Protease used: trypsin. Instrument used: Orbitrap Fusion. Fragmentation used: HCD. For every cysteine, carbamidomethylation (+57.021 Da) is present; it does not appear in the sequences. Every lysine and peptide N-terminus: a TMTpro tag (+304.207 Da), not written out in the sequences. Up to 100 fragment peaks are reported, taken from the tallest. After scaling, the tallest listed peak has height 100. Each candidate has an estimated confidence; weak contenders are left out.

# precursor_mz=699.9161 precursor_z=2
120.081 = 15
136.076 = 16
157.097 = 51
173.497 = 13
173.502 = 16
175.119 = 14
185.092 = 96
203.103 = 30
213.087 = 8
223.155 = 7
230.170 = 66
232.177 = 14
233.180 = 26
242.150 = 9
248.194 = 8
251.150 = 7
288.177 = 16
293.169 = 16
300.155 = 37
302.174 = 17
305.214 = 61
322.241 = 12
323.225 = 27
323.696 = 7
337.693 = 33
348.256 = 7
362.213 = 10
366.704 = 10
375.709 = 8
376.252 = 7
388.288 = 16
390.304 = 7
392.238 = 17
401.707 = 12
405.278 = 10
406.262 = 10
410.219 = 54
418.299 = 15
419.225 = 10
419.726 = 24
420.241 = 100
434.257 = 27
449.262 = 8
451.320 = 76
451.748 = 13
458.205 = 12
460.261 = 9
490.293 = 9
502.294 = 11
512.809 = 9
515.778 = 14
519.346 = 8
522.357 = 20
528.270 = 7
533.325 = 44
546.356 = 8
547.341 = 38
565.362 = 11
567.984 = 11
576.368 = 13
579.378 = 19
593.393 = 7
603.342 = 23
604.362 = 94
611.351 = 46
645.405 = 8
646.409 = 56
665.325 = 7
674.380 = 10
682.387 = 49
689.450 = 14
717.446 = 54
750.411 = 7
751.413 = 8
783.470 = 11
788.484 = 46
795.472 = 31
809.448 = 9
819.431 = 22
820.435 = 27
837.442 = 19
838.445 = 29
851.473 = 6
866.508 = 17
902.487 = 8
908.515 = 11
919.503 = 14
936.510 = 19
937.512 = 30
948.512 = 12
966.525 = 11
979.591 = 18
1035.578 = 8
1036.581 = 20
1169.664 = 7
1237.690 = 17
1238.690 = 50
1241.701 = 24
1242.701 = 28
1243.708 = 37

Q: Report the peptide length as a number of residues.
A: Residue count: 7.

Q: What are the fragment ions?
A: 305.214: intact tag, 420.241: b1+, 451.320: y1+, 533.325: b2+, 576.368: a3+, 604.362: b3+, 611.351: y2+, 682.387: y3+, 689.450: a4+, 717.446: b4+, 788.484: b5+, 795.472: y4+, 866.508: y5+, 948.512: b6+, 979.591: y6+

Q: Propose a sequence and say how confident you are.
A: DLALACK
Probability correct: 99%

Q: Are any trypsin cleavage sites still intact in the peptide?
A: No, none.

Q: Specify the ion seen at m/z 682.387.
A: m/z 682.387 is identified as y3+, representing the last 3 residues (ACK), charge 1+.

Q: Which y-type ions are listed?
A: y1, y2, y3, y4, y5 and y6.